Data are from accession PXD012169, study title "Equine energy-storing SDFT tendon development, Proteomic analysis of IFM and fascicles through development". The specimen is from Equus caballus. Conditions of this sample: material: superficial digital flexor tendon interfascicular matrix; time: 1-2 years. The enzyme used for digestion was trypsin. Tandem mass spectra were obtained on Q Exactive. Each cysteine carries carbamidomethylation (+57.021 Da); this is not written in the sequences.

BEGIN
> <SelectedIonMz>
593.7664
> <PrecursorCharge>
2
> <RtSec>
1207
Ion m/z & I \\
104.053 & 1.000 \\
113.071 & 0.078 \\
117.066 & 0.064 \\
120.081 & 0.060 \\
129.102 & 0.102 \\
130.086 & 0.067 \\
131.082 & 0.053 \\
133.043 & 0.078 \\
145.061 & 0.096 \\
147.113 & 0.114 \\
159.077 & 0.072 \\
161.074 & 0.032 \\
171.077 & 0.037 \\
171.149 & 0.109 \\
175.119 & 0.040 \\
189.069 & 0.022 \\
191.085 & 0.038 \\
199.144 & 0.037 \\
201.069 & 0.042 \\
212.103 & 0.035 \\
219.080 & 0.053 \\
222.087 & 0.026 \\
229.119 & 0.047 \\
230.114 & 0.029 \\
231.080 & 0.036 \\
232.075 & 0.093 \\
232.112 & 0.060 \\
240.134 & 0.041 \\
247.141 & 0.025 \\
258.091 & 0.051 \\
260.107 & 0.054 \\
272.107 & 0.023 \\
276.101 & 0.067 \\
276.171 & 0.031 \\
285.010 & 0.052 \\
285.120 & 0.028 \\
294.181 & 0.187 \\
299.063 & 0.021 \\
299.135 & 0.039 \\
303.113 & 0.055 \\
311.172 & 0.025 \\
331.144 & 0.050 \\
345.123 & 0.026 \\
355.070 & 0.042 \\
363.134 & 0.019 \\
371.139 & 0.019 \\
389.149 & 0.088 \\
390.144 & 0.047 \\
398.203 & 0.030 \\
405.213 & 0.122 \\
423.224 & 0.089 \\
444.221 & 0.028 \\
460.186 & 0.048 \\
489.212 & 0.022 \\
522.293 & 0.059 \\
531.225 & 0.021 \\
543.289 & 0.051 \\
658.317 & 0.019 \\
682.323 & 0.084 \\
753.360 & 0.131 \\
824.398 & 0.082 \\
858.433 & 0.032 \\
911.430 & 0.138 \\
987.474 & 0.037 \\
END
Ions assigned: 104.053 -> imm. M; 117.066 -> a2; 120.081 -> imm. F; 129.102 -> y1-H2O; 130.086 -> y1-NH3; 131.082 -> internal SA-CO; 133.043 -> imm. C(cam); 145.061 -> b2; 147.113 -> y1; 159.077 -> internal SA; 161.074 -> internal GM-CO; 189.069 -> internal GM; 191.085 -> internal MS-CO; 201.069 -> internal MS-H2O; 212.103 -> internal SAA-H2O; 219.080 -> internal MS; 229.119 -> internal VE; 230.114 -> internal SAA; 232.075 -> internal AC; 232.112 -> internal CV-CO; 258.091 -> b3-H2O; 260.107 -> internal CV; 276.101 -> b3; 276.171 -> y2-H2O; 294.181 -> y2; 303.113 -> internal AAC; 331.144 -> internal ACV; 345.123 -> b4-H2O; 363.134 -> b4; 371.139 -> internal CVE-H2O; 389.149 -> internal CVE; 390.144 -> internal SAAC; 405.213 -> y3-H2O; 423.224 -> y3; 460.186 -> internal ACVE; 522.293 -> y4; 682.323 -> y5; 753.360 -> y6; 824.398 -> y7; 911.430 -> y8
Peptide candidates:
  SGMSAACVEFK: 99%
Modifications: only the fixed ones
Monoisotopic mass: 1185.5158 Da
Mass error: +2.0 ppm
Source protein: Cartilage intermediate layer protein 2 (CILP2, F7CCP9)
Residues: 985-995
Species: Equus caballus
Precursor neutral mass: 1185.518 Da
Order taken from the database: S1-G2
Likely interfering peptide: VVESLDVGPDR [z=2] - 175.119 -> y1; 199.144 -> b2; 444.221 -> y4; 543.289 -> y5; 658.317 -> y6; 858.433 -> y8; 987.474 -> y9